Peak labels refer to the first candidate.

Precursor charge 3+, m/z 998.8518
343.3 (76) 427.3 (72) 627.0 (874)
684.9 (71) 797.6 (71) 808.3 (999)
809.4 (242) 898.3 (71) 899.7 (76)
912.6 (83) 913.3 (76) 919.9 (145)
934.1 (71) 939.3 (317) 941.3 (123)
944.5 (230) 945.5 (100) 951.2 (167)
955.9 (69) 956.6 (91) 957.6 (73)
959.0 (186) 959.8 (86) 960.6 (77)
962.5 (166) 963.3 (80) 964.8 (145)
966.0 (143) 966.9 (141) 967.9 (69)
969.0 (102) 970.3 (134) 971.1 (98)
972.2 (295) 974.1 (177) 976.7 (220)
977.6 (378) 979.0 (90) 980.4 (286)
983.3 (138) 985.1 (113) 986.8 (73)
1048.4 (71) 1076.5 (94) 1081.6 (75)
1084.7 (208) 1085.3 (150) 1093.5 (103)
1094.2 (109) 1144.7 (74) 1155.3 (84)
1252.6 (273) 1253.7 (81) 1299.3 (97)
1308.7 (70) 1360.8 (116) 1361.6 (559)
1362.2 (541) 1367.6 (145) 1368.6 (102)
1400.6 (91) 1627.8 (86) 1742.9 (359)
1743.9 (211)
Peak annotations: y7 808.3 | y11 1252.6 | y11 2+ 627.0 | y12 +D 1367.6 | y17 2+ 941.3 | y18 2+ +G 970.3 | b1 +[+229.1629]-L 343.3 | b7 898.3 | b12 1299.3 | b15 +SLQ 1627.8 | b16 +D 1742.9 | b18 2+ +PP 969.0 | b20 2+ +SY 1094.2 | y10 or y22-NH3 2+ 1155.3 | y7 iso1 809.4 | y11 iso1 1253.7 | y12 iso1 1368.6 | b16 iso1 1743.9
Top hit: [+229.1629]-LPGDGQTSAGDASLQDPPSYPPVQVIR - fairly high, 90%
Molecular formula: C128[13C]4H209N34[15N]O44; Precursor error: +1.3 ppm; Matched intensity: 38%; Bonds covered: 9 of 26; Protein match: Transmembrane protein 44 (TMEM44, Q2T9K0); Organism: Homo sapiens; Measured neutral mass: 2993.534 Da

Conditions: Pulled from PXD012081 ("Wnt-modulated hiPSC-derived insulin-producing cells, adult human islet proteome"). The origin of the sample is Homo sapiens. enzyme=trypsin. Fragmentation by CID; spectra measured on Orbitrap Fusion. Low-resolution MS/MS; allow 0.5 m/z on fragment masses.